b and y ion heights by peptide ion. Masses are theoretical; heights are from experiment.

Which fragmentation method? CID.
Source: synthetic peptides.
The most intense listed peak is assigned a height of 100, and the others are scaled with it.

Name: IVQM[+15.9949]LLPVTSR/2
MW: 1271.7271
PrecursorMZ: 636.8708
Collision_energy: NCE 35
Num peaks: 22
213.160 1 b2
262.151 2 y2
341.218 4 b3
363.199 8 y3
393.248 1 y7²⁺
462.267 2 y4
466.765 1 y8²⁺
488.254 6 b4
530.795 49 y9²⁺
559.320 100 y5
580.329 5 y10²⁺
601.338 25 b5
672.404 34 y6
714.422 51 b6
785.488 12 y7
811.475 1 b7
910.543 6 b8
932.523 16 y8
1011.591 2 b9
1060.582 5 y9
1098.623 1 b10
1159.650 1 y10

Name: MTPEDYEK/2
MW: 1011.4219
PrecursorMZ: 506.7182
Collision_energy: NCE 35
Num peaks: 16
147.113 1 y1
233.095 31 b2
276.155 1 y2
330.148 1 b3
342.148 1 y5²⁺
390.674 56 y6²⁺
439.219 3 y3
441.198 2 y7²⁺
459.191 1 b4
554.246 1 y4
574.218 2 b5
683.288 1 y5
737.281 1 b6
780.341 100 y6
866.324 1 b7
881.389 4 y7

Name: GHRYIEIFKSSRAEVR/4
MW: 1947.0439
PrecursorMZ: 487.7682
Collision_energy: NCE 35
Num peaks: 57
172.089 1 b4³⁺
175.119 7 y1
176.098 2 b3²⁺
195.088 4 b2
202.119 1 y3²⁺
209.784 1 b5³⁺
237.637 1 y4²⁺
252.798 1 b6³⁺
257.630 4 b4²⁺
268.816 1 y7³⁺
274.187 33 y2
290.492 1 b7³⁺
311.514 2 y8³⁺
314.172 14 b5²⁺
339.515 1 b8³⁺
351.189 4 b3
359.204 4 y6²⁺
360.537 12 y9³⁺
378.693 40 b6²⁺
382.214 1 b9³⁺
398.231 40 y10³⁺
402.720 38 y7²⁺
403.230 38 y3
411.224 1 b10³⁺
435.235 38 b7²⁺
440.235 1 b11³⁺
441.246 6 y11³⁺
466.767 54 y8²⁺
478.940 62 y12³⁺
492.269 1 b12³⁺
508.769 8 b8²⁺
514.252 7 b4
515.948 4 b13³⁺
533.295 3 y13³⁺
540.301 100 y9²⁺
558.962 26 b14³⁺
572.817 2 b9²⁺
585.328 36 y14³⁺
591.985 4 b15³⁺
596.844 28 y10²⁺
616.333 5 b10²⁺
627.336 7 b5
630.368 7 y5
661.365 39 y11²⁺
717.400 3 y6
717.907 3 y12²⁺
737.899 1 b12²⁺
756.379 29 b6
773.418 1 b13²⁺
799.438 3 y13²⁺
804.432 1 y7
837.939 1 b14²⁺
869.463 8 b7
877.489 1 y14²⁺
887.473 1 b15²⁺
932.527 1 y8
1016.531 3 b8

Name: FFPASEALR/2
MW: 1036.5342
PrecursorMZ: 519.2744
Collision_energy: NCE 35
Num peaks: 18
175.119 1 y1
288.161 1 y5²⁺
288.203 1 y2
295.144 31 b2
359.240 1 y3
372.206 100 y7²⁺
392.197 1 b3
445.740 1 y8²⁺
463.234 2 b4
488.283 1 y4
550.266 1 b5
575.315 3 y5
646.352 2 y6
679.309 1 b6
743.405 82 y7
750.346 1 b7
863.430 1 b8
890.473 1 y8

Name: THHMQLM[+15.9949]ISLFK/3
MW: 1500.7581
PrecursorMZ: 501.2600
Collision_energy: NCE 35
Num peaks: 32
147.113 5 y1
204.136 1 y3²⁺
239.114 15 b2
254.110 1 b4²⁺
294.181 15 y2
304.194 17 y5²⁺
318.140 34 b5²⁺
374.682 45 b6²⁺
376.173 28 b3
377.712 16 y6²⁺
407.265 19 y3
434.254 40 y7²⁺
448.199 100 b7²⁺
494.297 60 y4
504.741 5 b8²⁺
507.213 5 b4
548.257 29 b9²⁺
563.804 38 y9²⁺
604.799 19 b10²⁺
607.381 88 y5
632.333 28 y10²⁺
635.272 28 b5
678.334 30 b11²⁺
700.862 15 y11²⁺
748.356 13 b6
754.417 53 y6
867.501 23 y7
895.391 3 b7
995.559 2 y8
1008.475 1 b8
1095.507 1 b9
1208.591 1 b10

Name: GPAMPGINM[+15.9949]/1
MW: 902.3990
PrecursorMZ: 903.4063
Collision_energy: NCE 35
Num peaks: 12
280.096 2 y2
357.159 1 b4
393.180 1 y3
450.202 1 y4
454.212 2 b5
511.233 3 b6
547.254 100 y5
624.317 19 b7
678.295 23 y6
738.360 8 b8
749.332 1 y7
846.385 1 y8

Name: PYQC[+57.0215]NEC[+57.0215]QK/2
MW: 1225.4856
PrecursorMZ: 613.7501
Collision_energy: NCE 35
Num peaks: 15
261.123 28 b2
275.171 10 y2
389.182 21 b3
435.202 11 y3
549.213 47 b4
564.245 100 y4
565.224 29 y8²⁺
663.255 13 b5
678.288 20 y5
792.298 10 b6
838.318 65 y6
952.329 8 b7
966.377 74 y7
1080.387 14 b8
1129.440 11 y8

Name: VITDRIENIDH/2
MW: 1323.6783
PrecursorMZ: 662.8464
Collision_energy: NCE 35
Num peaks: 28
213.160 3 b2
271.104 23 y2
314.140 1 y5²⁺
314.207 1 b3
349.713 1 b6²⁺
384.188 5 y3
414.235 1 b7²⁺
429.234 3 b4
448.733 11 y7²⁺
471.256 1 b8²⁺
498.231 15 y4
506.246 1 y8²⁺
527.798 1 b9²⁺
556.770 14 y9²⁺
585.312 9 b10²⁺
585.336 9 b5
613.312 6 y10²⁺
627.273 7 y5
698.420 8 b6
740.357 4 y6
827.462 27 b7
896.458 10 y7
941.505 16 b8
1011.485 2 y8
1054.589 47 b9
1112.533 14 y9
1169.616 100 b10
1225.617 1 y10

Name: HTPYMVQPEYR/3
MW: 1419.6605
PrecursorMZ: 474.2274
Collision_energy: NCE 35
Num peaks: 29
175.119 2 y1
234.116 1 y3²⁺
239.114 1 b2
250.119 1 b4²⁺
282.642 32 y4²⁺
315.639 5 b5²⁺
336.167 1 b3
338.182 14 y2
346.672 8 y5²⁺
365.173 97 b6²⁺
396.206 7 y6²⁺
429.202 23 b7²⁺
461.726 2 y7²⁺
467.225 2 y3
477.729 1 b8²⁺
499.230 6 b4
542.250 1 b9²⁺
543.258 1 y8²⁺
564.278 100 y4
591.784 1 y9²⁺
623.782 1 b10²⁺
630.270 52 b5
642.308 1 y10²⁺
692.336 18 y5
729.339 13 b6
791.405 1 y6
857.397 12 b7
922.445 1 y7
1083.493 1 b9

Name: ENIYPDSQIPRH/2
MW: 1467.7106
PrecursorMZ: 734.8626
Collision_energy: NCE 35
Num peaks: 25
244.093 7 b2
312.178 2 y2
357.177 16 b3
369.206 1 y6²⁺
409.231 35 y3
426.720 1 y7²⁺
475.246 14 y8²⁺
520.240 9 b4
522.315 7 y4
556.778 19 y9²⁺
613.320 6 y10²⁺
617.293 1 b5
650.373 2 y5
657.328 1 b11²⁺
670.341 2 y11²⁺
737.405 2 y6
819.352 1 b7
852.432 3 y7
947.411 2 b8
949.485 100 y8
1060.495 10 b9
1112.548 18 y9
1157.547 1 b10
1225.632 1 y10
1313.648 3 b11